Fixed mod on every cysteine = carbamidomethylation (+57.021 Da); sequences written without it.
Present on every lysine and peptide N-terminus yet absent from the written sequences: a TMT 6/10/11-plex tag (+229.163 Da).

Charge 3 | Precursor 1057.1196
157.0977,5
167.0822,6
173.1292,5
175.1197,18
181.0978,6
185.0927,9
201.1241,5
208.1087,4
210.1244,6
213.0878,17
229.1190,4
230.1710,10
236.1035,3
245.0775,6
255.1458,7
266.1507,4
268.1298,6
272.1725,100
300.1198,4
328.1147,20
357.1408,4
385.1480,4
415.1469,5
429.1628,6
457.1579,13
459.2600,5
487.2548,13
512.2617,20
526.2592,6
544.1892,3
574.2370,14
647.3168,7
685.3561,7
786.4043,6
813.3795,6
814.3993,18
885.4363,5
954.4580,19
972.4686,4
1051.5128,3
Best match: unassigned
Neutral mass: 3168.337 Da

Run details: Source species: Mus musculus. The sample: strain: C57BL/6J; material: pancreatic islets.